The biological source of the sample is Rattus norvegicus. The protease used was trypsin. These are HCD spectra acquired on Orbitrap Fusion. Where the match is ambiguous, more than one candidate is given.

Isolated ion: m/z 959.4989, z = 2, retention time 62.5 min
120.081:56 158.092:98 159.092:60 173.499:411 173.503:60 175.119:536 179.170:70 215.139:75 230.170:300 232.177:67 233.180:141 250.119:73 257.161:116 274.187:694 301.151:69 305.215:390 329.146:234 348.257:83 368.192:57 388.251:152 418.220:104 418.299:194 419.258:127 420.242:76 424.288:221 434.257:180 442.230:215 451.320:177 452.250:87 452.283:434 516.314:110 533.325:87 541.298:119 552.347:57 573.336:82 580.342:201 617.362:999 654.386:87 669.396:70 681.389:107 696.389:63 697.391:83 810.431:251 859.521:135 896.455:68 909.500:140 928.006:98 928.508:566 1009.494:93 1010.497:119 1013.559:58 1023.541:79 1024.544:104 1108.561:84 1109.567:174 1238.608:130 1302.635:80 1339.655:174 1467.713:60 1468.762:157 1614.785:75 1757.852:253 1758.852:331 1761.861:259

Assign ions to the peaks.
  175.119 y1 +R
  274.187 y2 +V
  516.314 y4 +LE
  617.362 y5 +T
  1009.494 y8 +NYD
  1108.561 y9 +V
  452.283 b1 +[TMTpro]-F
  580.342 b2 +Q
  681.389 b3 +T
  810.431 b4 +E
  909.500 b5 +V
  1023.541 b6 +N
  158.092 y1-17
  257.161 y2-17
  424.288 a1
  552.347 a2
  120.081 Imm-F
  305.215 intact tag

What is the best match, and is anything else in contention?
[TMTpro]-FQTEVNYDTLEVR
Certainty: near certain

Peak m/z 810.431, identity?
It is b4 at m/z 810.431: the first 4 residues (FQTE), charge 1+.

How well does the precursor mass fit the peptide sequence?
Compared with the calculated m/z (959.4975), the error amounts to +1.5 ppm.